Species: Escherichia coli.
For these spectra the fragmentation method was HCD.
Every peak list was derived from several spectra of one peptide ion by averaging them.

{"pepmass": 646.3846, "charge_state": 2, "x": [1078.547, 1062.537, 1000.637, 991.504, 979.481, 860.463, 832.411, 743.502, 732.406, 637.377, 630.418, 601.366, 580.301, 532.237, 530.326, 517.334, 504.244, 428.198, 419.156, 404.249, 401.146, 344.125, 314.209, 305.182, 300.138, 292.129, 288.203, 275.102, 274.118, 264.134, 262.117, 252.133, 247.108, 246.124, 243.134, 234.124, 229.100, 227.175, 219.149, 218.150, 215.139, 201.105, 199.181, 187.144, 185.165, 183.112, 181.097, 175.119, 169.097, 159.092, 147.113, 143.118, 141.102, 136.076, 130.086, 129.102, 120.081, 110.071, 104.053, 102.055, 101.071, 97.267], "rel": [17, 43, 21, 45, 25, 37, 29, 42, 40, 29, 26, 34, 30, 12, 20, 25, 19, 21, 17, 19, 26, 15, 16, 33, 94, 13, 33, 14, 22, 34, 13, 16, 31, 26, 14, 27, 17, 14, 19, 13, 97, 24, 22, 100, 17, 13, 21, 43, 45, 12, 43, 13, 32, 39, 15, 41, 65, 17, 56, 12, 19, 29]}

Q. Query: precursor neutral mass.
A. 1290.755 Da, where the mass equals 2 times (m/z − 1.00728).

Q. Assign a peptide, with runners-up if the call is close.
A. QYSGIIIIVSAK, high

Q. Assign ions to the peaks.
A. 101.071 is a1 | 129.102 is y1-H2O | 130.086 is y1-NH3 | 136.076 is immonium Y | 147.113 is y1 | 218.150 is y2 | 264.134 is a2 | 274.118 is b2-H2O | 275.102 is b2-NH3 | 292.129 is b2 | 305.182 is y3 | 404.249 is y4 | 419.156 is b4-NH3 | 517.334 is y5 | 532.237 is b5-NH3 | 630.418 is y6 | 637.377 is precursor-H2O++ | 743.502 is y7 | 1000.637 is y10

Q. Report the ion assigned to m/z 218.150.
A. The signal at m/z 218.150 corresponds to y2, namely the last 2 residues (AK), charge 1+.

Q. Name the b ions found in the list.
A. b2.

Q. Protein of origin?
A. DNA-binding transcriptional activator EvgA (evgA, P0ACZ4), residues 71 to 82.